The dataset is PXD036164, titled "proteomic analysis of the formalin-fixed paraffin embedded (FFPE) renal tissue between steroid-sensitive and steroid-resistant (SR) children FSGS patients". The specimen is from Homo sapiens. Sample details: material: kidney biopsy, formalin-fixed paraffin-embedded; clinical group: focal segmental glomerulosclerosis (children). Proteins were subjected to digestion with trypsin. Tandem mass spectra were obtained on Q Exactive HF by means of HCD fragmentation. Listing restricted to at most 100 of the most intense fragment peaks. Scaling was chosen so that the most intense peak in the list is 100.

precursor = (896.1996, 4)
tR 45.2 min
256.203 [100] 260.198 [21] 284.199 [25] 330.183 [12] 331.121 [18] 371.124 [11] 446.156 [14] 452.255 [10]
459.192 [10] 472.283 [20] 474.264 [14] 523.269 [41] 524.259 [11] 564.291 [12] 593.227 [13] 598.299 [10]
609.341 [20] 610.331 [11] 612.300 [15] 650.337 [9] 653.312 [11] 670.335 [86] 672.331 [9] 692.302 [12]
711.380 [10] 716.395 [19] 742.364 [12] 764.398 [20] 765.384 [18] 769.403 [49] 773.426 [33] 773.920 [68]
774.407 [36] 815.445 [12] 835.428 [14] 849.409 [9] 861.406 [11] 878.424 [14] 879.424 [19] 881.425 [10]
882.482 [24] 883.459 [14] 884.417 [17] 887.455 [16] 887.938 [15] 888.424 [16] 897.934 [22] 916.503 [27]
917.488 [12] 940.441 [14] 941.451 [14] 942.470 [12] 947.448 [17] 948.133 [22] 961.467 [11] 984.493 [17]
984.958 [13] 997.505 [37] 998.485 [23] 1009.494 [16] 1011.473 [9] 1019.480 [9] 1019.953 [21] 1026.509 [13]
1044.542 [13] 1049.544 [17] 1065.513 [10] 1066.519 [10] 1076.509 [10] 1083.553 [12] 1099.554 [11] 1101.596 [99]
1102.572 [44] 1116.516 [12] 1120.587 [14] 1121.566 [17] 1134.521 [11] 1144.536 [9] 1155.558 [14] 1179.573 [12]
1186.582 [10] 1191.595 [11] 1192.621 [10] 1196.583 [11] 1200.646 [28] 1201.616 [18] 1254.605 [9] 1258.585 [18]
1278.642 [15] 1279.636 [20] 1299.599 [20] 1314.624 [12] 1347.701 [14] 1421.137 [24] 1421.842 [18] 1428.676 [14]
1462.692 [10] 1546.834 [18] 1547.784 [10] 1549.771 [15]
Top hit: [+57.0215]-LLQDSGAPDGTLNIIHGQHEAVNFIC[+57.0215]DHPDIK
Confidence in the match: very weak, 30%
Precursor neutral mass: 3580.769 Da
Identified fragments:
- 256.20: a2
- 260.20: y2
- 284.20: b2
- 472.28: y4
- 609.34: y5
- 670.34: y11-H2O++
- 742.36: b7
- 940.44: y16++
- 947.45: y25+++
- 1011.47: b10
- 1065.51: y18++
- 1144.54: y9
- 1258.59: y10
- 1428.68: y12
- 1547.78: b15-H2O